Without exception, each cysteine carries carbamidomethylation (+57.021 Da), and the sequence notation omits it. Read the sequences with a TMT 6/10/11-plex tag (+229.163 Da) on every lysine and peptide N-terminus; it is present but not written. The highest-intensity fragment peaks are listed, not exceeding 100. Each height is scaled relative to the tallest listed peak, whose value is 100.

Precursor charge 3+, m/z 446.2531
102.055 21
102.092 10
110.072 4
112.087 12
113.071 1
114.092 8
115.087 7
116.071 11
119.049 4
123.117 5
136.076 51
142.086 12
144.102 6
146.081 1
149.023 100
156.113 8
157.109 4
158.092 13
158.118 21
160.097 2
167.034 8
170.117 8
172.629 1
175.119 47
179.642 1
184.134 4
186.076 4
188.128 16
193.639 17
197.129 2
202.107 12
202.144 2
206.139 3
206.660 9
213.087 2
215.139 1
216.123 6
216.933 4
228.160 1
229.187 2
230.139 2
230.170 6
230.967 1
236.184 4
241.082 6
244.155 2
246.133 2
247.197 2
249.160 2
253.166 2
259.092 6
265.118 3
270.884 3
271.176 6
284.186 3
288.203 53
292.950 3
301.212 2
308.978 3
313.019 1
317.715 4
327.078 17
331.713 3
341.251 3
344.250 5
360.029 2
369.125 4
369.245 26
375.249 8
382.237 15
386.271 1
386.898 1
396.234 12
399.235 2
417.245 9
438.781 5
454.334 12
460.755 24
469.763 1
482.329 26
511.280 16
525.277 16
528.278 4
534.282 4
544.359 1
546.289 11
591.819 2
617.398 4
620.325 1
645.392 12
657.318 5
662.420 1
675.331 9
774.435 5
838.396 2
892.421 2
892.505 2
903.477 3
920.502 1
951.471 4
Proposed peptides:
* RLYEEEIR (firm, 99%)
Molecular formula: C56[13C]4H98N15[15N]O18; Error: +1.9 ppm; Bonds covered: 7 of 7; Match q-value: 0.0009; Residues whose order the peaks leave open: none
Peak annotations: 102.06 immonium E | 112.09 immonium R-NH3 | 136.08 immonium Y | 157.11 y1-H2O | 158.09 y1-NH3 | 175.12 y1 | 193.64 b1^2+ | 230.17 tag ion | 271.18 y2-NH3 | 288.20 y2 | 331.71 b3^2+ | 386.27 b1 | 396.23 b4^2+ | 399.24 y3-H2O | 417.25 y3 | 460.76 b5^2+ | 482.33 b2-NH3 | 525.28 b6^2+ | 528.28 y4-H2O | 546.29 y4 | 645.39 b3-NH3 | 657.32 y5-H2O | 662.42 b3 | 675.33 y5 | 774.44 b4-NH3 | 838.40 y6 | 892.51 a5 | 903.48 b5-NH3 | 920.50 b5 | 951.47 y7

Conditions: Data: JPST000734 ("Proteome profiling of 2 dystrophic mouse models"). The sample was taken from Mus musculus. Experimental condition: strain: C57BL/6 background; material: tibialis anterior muscle; health: mixed: healthy and Duchenne muscular dystrophy models; multiplexed genotypes: wild type, mdx, mdx52 (3 mice each); fraction: IEF fraction 68. Digestion protease: trypsin. The peptide ions were fragmented by HCD; the mass spectrometer was Q Exactive.